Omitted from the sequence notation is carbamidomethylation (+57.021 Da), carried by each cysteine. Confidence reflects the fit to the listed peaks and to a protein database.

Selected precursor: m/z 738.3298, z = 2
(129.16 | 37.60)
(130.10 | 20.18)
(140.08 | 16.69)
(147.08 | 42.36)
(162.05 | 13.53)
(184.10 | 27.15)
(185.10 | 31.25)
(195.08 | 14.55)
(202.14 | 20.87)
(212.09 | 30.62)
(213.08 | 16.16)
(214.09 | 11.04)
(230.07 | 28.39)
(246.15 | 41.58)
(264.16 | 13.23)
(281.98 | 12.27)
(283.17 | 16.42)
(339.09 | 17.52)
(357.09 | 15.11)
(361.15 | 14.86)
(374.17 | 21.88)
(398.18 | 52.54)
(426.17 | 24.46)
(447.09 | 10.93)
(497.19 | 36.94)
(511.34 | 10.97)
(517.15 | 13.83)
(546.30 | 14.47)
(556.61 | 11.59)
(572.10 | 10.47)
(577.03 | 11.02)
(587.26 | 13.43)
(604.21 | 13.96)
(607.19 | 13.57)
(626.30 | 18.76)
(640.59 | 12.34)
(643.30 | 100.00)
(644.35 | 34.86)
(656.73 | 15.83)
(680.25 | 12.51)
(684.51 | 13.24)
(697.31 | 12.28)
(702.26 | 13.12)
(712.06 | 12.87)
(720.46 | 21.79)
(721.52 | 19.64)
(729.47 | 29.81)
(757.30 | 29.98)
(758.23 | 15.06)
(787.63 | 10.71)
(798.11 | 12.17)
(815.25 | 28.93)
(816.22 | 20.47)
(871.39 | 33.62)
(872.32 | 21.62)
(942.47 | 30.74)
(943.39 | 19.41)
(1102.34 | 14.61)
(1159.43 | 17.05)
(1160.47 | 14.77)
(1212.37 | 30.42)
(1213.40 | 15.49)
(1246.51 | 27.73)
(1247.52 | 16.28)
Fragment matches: [(147.08, "y1 +K"), (246.15, "y2 +V"), (361.15, "y3 +D"), (546.30, "y5 +NA"), (643.30, "y6 +P"), (757.30, "y7 +N"), (871.39, "y8 +N"), (942.47, "y9 +A"), (1102.34, "y10 +C"), (1159.43, "y11 +G"), (1246.51, "y12 +S"), (230.07, "b2 +QT"), (374.17, "b4 +SG"), (129.16, "y1-H2O"), (626.30, "y6-NH3"), (212.09, "b2-H2O"), (357.09, "b4-NH3"), (517.15, "b5-NH3"), (587.26, "b6-H2O"), (702.26, "b7-NH3"), (815.25, "b8-H2O"), (1212.37, "b12-H2O"), (202.14, "a2"), (729.47, "prec-H2O++"), (644.35, "y6 iso1"), (758.23, "y7 iso1"), (872.32, "y8 iso1"), (943.39, "y9 iso1"), (1160.47, "y11 iso1"), (1247.52, "y12 iso1")]
Possible peptides:
- QTSGCANNPNADVK 99%
Theoretical neutral mass: 1474.6471 Da; Precursor mass error: -1.4 ppm; Neutral mass: 1474.645 Da; Order not shown by the fragments: Q1-T2, N10-A11

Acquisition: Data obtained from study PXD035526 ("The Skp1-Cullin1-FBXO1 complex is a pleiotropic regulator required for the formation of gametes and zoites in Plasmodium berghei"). Sample from Plasmodium berghei anka. Sample details: strain: ANKA; extract: anti-HA co-immunoprecipitation. Fragment tolerance: 0.5 m/z.